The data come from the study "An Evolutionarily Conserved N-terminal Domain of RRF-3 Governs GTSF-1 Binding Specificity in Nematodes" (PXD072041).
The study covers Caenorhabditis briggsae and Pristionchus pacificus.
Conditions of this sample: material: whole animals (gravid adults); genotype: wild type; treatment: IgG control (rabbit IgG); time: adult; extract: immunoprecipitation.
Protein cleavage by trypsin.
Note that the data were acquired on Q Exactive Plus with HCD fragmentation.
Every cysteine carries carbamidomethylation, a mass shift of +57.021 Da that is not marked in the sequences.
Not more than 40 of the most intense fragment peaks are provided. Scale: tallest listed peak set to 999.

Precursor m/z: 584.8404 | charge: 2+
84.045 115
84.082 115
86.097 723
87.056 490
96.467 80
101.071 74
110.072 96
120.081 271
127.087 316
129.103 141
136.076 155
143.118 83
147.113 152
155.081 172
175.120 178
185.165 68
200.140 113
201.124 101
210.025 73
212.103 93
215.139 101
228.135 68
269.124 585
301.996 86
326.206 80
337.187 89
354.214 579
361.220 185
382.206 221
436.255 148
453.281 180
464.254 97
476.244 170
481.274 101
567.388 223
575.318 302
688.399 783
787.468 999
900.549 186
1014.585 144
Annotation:
- 175.120: y1
- 361.220: y3
- 476.244: y4
- 575.318: y5
- 688.399: y6
- 787.468: y7
- 900.549: y8
- 1014.585: y9
- 155.081: b2
- 269.124: b3
- 382.206: b4
- 481.274: b5
- 464.254: b5-17
- 127.087: a2
- 354.214: a4
- 453.281: a5
- 200.140: internal NI-28
- 212.103: internal PN
- 228.135: internal NI
- 86.097: L/I immonium
- 87.056: N immonium
Peptide call: GPNIVLVDSVR (99%)
Modified residues: none; Chemical formula: C51H89N15O16; Theoretical neutral mass: 1167.6612 Da; Precursor error: +4.3 ppm; Cleavages seen: 8 of 10; Source protein: Nuclear pore complex protein Nup98-Nup96 (WBGene00107476, A0A2A6C9K4); Protein positions: 1717-1727; Measured neutral mass: 1167.666 Da; Residues whose order the peaks leave open: G1-P2, S9-V10